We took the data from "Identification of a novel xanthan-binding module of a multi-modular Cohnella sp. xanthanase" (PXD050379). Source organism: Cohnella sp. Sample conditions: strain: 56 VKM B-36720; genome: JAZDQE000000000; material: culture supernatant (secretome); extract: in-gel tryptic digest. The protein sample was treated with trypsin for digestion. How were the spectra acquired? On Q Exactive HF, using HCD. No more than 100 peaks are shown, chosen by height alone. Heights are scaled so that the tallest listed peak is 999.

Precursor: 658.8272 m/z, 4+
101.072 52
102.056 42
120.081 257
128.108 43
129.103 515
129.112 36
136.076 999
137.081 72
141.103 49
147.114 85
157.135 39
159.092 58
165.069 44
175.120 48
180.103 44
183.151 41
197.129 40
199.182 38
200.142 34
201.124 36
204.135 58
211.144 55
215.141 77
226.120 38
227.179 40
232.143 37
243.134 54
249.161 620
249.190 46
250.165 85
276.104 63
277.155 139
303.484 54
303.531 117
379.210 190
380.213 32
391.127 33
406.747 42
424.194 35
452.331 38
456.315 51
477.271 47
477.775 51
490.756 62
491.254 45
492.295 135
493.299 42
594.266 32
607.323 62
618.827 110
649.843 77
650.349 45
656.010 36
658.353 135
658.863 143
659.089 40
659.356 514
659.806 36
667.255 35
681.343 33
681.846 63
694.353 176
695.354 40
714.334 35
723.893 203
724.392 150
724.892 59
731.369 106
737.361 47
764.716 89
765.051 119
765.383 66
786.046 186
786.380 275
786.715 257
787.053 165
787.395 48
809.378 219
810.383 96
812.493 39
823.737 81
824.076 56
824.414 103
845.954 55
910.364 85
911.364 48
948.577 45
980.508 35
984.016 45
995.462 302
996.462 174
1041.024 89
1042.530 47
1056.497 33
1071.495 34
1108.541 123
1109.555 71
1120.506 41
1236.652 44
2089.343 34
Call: YLM(ox)QDFEKDPIKIWDSDIFGR
Probability: 99%
Close rivals: none found
Intensity explained: 61%; Backbone bonds with an ion: 17 of 20; Order taken from the database: F6-K8, P10-I11
Peak assignments: 136.076 (Imm-Y); 249.161 (a2+); 995.462 (y8+); 786.380 (y19+++ M+1); 120.081 (Imm-F); 786.715 (y19+++ M+2); 809.378 (y7+); 723.893 (y12++); 379.210 (y3+); 786.046 (y19+++); 694.353 (y6+); 996.462 (y8+ M+1); 787.053 (y19+++ M+3); 724.392 (y12++ M+1); 277.155 (b2+); 492.295 (y4+); 1108.541 (y9+); 618.827 (y10++); 824.414 (y20+++ M+2); 810.383 (y7+ M+1); 1041.024 (y17++); 250.165 (a2+ M+1); 823.737 (y20+++); 137.081 (Imm-Y M+1); 276.104 (int M(ox)Q); 607.323 (y5+); 724.892 (y12++ M+2); 159.092 (Imm-W); 824.076 (y20+++ M+1); 211.144 (int PI); 101.072 (Imm-Q); 175.120 (y1+); 1236.652 (y10+); 493.299 (y4+ M+1); 102.056 (Imm-E); 183.151 (int PI-CO); 695.354 (y6+ M+1); 232.143 (y2+); 656.010 (y16+++); 129.112 (Imm-R); 424.194 (b3+); 714.334 (b17+++); 1071.495 (b8+); 391.127 (int M(ox)QD); 380.213 (y3+ M+1)